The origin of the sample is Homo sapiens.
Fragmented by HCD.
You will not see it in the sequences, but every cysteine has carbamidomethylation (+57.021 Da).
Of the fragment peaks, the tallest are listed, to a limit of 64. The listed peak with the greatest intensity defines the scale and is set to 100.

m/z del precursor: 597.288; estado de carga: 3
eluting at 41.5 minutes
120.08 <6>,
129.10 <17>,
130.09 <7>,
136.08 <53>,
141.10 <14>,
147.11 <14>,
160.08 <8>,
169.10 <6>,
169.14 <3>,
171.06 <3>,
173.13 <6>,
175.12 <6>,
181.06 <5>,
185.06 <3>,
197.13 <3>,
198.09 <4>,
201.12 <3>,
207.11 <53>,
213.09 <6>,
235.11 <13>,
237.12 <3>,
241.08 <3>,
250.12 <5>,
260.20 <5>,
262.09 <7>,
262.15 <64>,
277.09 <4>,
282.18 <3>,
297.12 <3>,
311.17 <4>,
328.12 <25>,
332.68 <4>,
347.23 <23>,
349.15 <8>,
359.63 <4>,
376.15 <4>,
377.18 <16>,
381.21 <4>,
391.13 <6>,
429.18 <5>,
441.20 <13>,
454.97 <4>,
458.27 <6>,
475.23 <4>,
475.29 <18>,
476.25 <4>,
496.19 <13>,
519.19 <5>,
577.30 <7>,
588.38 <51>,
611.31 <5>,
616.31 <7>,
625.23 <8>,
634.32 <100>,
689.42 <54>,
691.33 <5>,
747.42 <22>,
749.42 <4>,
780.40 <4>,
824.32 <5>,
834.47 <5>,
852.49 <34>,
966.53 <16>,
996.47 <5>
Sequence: SFNM(ox)EQANYTIQSLK
Estimated confidence: 99%
Calculated monoisotopic mass: 1788.8353 Da
Backbone bonds with an ion: 12 of 14
Protein match: Charged multivesicular body protein 5 (CHMP5, Q9NZZ3)
Location: 86-100
Measured neutral mass: 1788.842 Da
Residues whose order the peaks leave open: S1-F2, Q6-A7
Peaks accounted for: y6+ at 689.42; Y immonium at 136.08; a2+ at 207.11; y5+ at 588.38; y7+ at 852.49; y3+ at 347.23; y4+ at 475.29; y1-H2O+ at 129.10; y8+ at 966.53; y1+ at 147.11; b2+ at 235.11; b4+ at 496.19; b5+ at 625.23; b3+ at 349.15; y1-NH3+ at 130.09; internal NM(ox) at 262.09; y4-NH3+ at 458.27; internal SL-CO at 173.13; internal NM(ox)E at 391.13; F immonium at 120.08; y2+ at 260.20; internal NM(ox)EQ at 519.19; y7-H2O+ at 834.47; internal M(ox)E at 277.09; internal SL at 201.12